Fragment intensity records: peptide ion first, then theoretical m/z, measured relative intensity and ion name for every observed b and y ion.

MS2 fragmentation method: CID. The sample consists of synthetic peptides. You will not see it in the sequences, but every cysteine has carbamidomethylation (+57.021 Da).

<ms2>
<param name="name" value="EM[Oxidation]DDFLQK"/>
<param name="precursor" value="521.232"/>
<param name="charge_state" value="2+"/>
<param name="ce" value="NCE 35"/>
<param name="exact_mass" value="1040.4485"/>
<mz>147.113 275.171 277.085 388.255 456.710 507.139 535.324 650.351 654.208 765.378 767.292 895.350</mz>
<rel>4 71 4 95 5 3 100 32 3 81 6 6</rel>
<label>"y1" "y2" "b2" "y3" "y7^2+" "b4" "y4" "y5" "b5" "y6" "b6" "b7"</label>
</ms2>

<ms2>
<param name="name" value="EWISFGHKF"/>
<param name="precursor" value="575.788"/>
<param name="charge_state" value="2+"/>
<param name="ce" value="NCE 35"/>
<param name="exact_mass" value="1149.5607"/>
<mz>166.086 294.181 316.129 318.169 418.227 429.213 431.240 488.262 493.248 511.266 516.245 635.330 663.314 722.362 835.446 857.394 985.489</mz>
<rel>2 27 31 4 16 18 12 37 63 20 4 20 4 100 63 16 10</rel>
<label>"y1" "y2" "b2" "y5^2+" "y7^2+" "b3" "y3" "y4" "b8^2+" "y8^2+" "b4" "y5" "b5" "y6" "y7" "b7" "b8"</label>
</ms2>

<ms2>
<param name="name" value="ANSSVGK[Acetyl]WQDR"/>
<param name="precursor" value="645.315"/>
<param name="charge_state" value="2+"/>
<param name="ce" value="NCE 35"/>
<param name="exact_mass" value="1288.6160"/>
<mz>273.119 290.146 360.151 387.698 416.209 418.204 459.220 465.743 509.259 516.241 552.775 604.284 609.797 686.347 774.389 831.411 872.426 930.479 1000.485 1017.511 1104.543 1115.512</mz>
<rel>4 9 2 1 2 18 9 4 3 3 29 54 6 10 11 100 6 23 6 12 9 7</rel>
<label>"b3" "y2" "b4" "y5^2+" "y6^2+" "y3" "b5" "y7^2+" "y8^2+" "b6" "y9^2+" "y4" "y10^2+" "b7" "y5" "y6" "b8" "y7" "b9" "y8" "y9" "b10"</label>
</ms2>

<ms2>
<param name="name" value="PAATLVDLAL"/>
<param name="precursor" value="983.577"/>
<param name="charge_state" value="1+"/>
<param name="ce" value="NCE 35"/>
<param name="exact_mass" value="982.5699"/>
<mz>341.182 454.266 553.334 643.403 668.361 744.450 781.445 815.487 852.483</mz>
<rel>4 14 31 1 56 2 63 1 100</rel>
<label>"b4" "b5" "b6" "y6" "b7" "y7" "b8" "y8" "b9"</label>
</ms2>

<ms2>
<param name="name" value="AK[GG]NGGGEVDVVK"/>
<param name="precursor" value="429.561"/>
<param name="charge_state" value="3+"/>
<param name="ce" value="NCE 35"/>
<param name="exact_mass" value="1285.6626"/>
<mz>147.113 214.616 243.127 246.181 271.638 280.176 300.148 314.182 345.250 364.670 373.208 401.719 414.204 460.277 471.717 485.247 487.251 521.252 542.268 559.345 570.786 599.290 608.320 688.388 728.332 745.409 802.430 827.401 1041.496</mz>
<rel>7 1 6 11 9 25 4 16 15 61 24 5 22 60 10 5 19 10 19 100 13 13 5 12 19 13 3 1 1</rel>
<label>"y1" "b3^2+" "b4^2+" "y2" "b5^2+" "y5^2+" "b6^2+" "b2" "y3" "b7^2+" "y7^2+" "y8^2+" "b8^2+" "y4" "b9^2+" "b4" "y10^2+" "b10^2+" "b5" "y5" "b11^2+" "b6" "y11^2+" "y6" "b7" "y7" "y8" "b8" "b10"</label>
</ms2>

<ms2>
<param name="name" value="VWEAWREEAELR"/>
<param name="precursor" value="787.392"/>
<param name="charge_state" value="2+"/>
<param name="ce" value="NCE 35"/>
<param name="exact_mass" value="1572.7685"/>
<mz>286.155 288.203 373.688 415.198 417.246 451.738 486.235 488.283 544.778 580.296 617.325 644.818 672.314 737.857 746.368 828.415 902.469 957.458 1086.500 1088.548 1157.537 1286.580 1288.628 1399.664</mz>
<rel>7 51 1 8 2 1 3 20 2 43 12 5 4 5 14 7 1 10 30 2 8 100 5 15</rel>
<label>"b2" "y2" "y6^2+" "b3" "y3" "y7^2+" "b4" "y4" "y8^2+" "y9^2+" "y5" "y10^2+" "b5" "y11^2+" "y6" "b6" "y7" "b7" "b8" "y8" "b9" "b10" "y10" "b11"</label>
</ms2>

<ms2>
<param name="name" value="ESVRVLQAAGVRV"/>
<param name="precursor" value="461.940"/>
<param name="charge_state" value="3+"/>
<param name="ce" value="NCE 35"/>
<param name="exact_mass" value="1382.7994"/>
<mz>217.082 251.161 274.187 286.679 316.150 342.706 350.709 373.256 407.251 430.277 442.253 477.772 501.314 506.283 534.835 555.817 571.320 572.352 584.370 627.886 633.867 684.404 700.410 812.462</mz>
<rel>2 7 4 6 1 4 9 10 15 100 13 21 28 3 4 2 6 30 10 2 28 3 17 1</rel>
<label>"b2" "y5^2+" "y2" "y6^2+" "b3" "b6^2+" "y7^2+" "y3" "y8^2+" "y4" "b8^2+" "b9^2+" "y5" "b10^2+" "y10^2+" "b11^2+" "b5" "y6" "y11^2+" "y12^2+" "b12^2+" "b6" "y7" "b7"</label>
</ms2>

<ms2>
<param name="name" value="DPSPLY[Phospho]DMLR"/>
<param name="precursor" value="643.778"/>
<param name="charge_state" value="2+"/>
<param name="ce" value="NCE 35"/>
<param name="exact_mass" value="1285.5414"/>
<mz>213.087 288.203 300.119 397.172 419.243 445.696 494.222 510.256 534.270 537.738 586.265 753.286 777.300 868.312 890.384 987.437 1074.469 1112.437</mz>
<rel>6 2 25 3 7 8 100 6 11 91 19 6 16 2 7 56 6 2</rel>
<label>"b2" "y2" "b3" "b4" "y3" "y6^2+" "y7^2+" "b5" "y4" "y8^2+" "y9^2+" "b6" "y5" "b7" "y6" "y7" "y8" "b9"</label>
</ms2>

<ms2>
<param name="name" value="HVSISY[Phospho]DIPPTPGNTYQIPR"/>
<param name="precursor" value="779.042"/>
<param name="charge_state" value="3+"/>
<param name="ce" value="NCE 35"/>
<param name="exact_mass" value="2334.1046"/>
<mz>272.172 385.256 498.215 523.275 524.283 546.742 622.325 645.792 670.852 676.378 694.318 727.394 767.312 830.374 882.339 948.490 949.938 975.935 995.423 1032.477 1045.542 1092.476 1243.643 1290.577</mz>
<rel>3 1 1 19 2 2 1 2 100 2 1 1 7 1 3 2 1 4 55 13 7 1 2 5</rel>
<label>"y2" "y3" "b8^2+" "y9^2+" "b5" "b9^2+" "y11^2+" "b11^2+" "y12^2+" "y5" "b12^2+" "y13^2+" "b6" "b15^2+" "b7" "y8" "y16^2+" "b17^2+" "b8" "b18^2+" "y9" "b9" "y11" "b11"</label>
</ms2>

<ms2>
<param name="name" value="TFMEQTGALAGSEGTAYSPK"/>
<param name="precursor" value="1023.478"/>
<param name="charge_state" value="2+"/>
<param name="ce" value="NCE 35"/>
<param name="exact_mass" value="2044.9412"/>
<mz>331.198 494.261 509.206 565.298 637.265 666.346 705.349 723.367 738.313 795.334 833.900 852.410 866.371 899.420 939.442 972.954 979.455 996.463 1050.492 1067.500 1107.514 1180.584 1194.546 1251.622 1308.643 1323.589 1380.610 1409.691 1481.658 1537.749 1552.695 1666.792 1715.758 1802.790</mz>
<rel>13 5 4 9 4 5 1 19 6 3 3 9 13 8 19 2 30 100 29 68 7 39 4 12 31 6 2 21 4 6 4 2 23 12</rel>
<label>"y3" "y4" "b4" "y5" "b5" "y6" "y15^2+" "y7" "b6" "b7" "y17^2+" "y8" "b8" "y18^2+" "y9" "y19^2+" "b9" "y10" "b10" "y11" "b11" "y12" "b12" "y13" "y14" "b13" "b14" "y15" "b15" "y16" "b16" "y17" "b17" "b18"</label>
</ms2>